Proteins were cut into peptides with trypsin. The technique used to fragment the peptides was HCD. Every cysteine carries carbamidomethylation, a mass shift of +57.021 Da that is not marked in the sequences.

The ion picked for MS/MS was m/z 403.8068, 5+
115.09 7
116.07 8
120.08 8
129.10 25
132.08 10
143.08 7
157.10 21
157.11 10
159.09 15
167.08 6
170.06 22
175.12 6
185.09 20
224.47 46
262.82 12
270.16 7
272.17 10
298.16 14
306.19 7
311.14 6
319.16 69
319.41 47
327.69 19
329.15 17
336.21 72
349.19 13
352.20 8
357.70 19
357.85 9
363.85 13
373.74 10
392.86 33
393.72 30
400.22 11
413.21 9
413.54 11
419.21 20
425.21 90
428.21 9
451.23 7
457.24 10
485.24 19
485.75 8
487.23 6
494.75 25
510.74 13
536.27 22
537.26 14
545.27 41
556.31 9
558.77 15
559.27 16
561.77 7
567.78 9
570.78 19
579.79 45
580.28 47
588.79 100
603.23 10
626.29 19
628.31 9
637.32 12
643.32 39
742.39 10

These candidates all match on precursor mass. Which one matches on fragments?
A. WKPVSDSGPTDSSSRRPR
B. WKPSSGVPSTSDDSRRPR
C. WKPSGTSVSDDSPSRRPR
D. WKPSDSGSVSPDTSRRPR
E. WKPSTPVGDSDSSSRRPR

It is B, WKPSSGVPSTSDDSRRPR.

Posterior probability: 99%
Annotation:
  129.10 int(GV-CO)
  157.10 int(GV)
  157.11 y1-H2O
  159.09 imm(W)
  167.08 int(PS-H2O)
  175.12 y1
  185.09 int(PS)
  224.47 y5+++
  262.82 y6+++
  272.17 y2
  298.16 b2-NH3
  327.69 y5-NH3++
  329.15 int(PSSG)
  336.21 y5++
  363.85 y9+++
  392.86 y10+++
  393.72 y6++
  400.22 int(KPSS)
  425.21 y11+++
  428.21 int(PSSGV)
  451.23 y7++
  485.75 y8-H2O++
  494.75 y8++
  536.27 y9-H2O++
  545.27 y9++
  579.79 y10-H2O++
  580.28 y10-NH3++
  588.79 y10++
  603.23 int(PSTSDD)
  626.29 b6-NH3
  628.31 y11-H2O++
  637.32 y11++
  643.32 b6
  742.39 b7